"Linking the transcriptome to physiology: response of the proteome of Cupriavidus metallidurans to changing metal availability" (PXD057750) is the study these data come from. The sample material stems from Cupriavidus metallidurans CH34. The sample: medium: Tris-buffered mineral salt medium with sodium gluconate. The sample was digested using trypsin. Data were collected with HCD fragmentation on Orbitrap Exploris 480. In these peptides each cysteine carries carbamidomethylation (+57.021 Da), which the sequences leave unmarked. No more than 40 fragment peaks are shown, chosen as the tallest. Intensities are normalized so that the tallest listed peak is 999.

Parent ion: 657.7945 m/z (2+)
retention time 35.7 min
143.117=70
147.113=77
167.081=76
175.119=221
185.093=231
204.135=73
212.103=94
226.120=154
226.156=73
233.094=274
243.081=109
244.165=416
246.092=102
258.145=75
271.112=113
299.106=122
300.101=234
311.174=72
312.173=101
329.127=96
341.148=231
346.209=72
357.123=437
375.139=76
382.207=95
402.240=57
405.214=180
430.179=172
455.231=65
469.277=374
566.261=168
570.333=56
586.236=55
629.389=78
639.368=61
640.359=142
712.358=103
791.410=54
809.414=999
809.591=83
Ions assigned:
- y1, 147.11
- y2, 244.17
- y4, 469.28
- y7, 712.36
- y8, 809.41
- y8 2+, 405.21
- b4, 375.14
- y2-H2O, 226.16
- y8-H2O, 791.41
- b2-H2O, 243.08
- b3-H2O, 300.10
- b4-H2O, 357.12
- a2, 233.09
- internal PGG, 212.10
- internal PQ, 226.12
- internal MGG, 246.09
- internal PGGE, 341.15
- internal PGGEPQ, 566.26
Best match: EMGGMPGGEPQPK
Assignment confidence: 0.99
PTMs: none
Formula: C54H87N15O19S2
Precursor mass error: +0.0 ppm
Bond coverage: 6 of 12
Protein match: Extra-cytoplasmic solute receptor (Bug) (bugT, Q1LCW4)
Residues: 293-305
Measured neutral mass: 1313.574 Da